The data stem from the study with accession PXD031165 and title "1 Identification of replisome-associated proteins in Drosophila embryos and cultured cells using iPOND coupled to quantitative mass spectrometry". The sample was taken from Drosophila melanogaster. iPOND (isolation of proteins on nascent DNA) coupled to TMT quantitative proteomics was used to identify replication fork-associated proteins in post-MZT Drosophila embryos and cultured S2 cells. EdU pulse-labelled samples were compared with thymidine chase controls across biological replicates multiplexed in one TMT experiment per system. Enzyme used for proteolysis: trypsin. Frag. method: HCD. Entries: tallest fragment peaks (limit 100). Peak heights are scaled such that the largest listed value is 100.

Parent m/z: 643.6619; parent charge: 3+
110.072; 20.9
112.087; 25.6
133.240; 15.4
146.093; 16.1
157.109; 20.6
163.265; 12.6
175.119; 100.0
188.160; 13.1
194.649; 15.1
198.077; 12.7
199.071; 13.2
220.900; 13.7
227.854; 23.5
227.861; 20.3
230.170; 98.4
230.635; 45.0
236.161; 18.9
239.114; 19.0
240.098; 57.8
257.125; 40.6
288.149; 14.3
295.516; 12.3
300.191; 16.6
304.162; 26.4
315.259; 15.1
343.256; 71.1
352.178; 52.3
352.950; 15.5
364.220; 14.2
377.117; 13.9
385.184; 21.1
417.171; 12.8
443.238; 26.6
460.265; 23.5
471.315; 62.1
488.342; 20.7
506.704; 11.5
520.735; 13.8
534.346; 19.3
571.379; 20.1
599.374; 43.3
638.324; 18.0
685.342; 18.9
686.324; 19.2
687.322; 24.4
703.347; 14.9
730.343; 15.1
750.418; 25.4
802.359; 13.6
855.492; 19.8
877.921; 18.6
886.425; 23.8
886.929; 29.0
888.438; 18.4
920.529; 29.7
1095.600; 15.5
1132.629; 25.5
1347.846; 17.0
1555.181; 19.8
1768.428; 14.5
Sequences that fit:
1. (tmt)-LQQQQQQDQDRER, 0.99
PTMs: a TMT 6/10/11-plex tag on the N-terminus
Calculated monoisotopic mass: 1927.9663 Da
Precursor mass error: -1.3 ppm
Backbone bonds with an ion: 9 of 12
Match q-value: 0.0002
From protein: IP13321p (Dmel\CG15784, Q9W4C1)
Location: 7-19
Protein's organism: Drosophila melanogaster
Observed mass: 1927.964 Da
Residues the ladder does not order: Q6-D8
Explained peaks: 175.12 = y1; 304.16 = y2; 460.27 = y3; 230.64 = y3^2; 288.15 = y4^2; 703.35 = y5; 352.18 = y5^2; 343.26 = b1; 471.32 = b2; 599.37 = b3; 855.49 = b5; 157.11 = y1-H2O; 443.24 = y3-NH3; 685.34 = y5-H2O; 686.32 = y5-NH3; 315.26 = a1; 571.38 = a3; 385.18 = int. QQQ; 112.09 = imm R-NH3; 230.17 = whole tag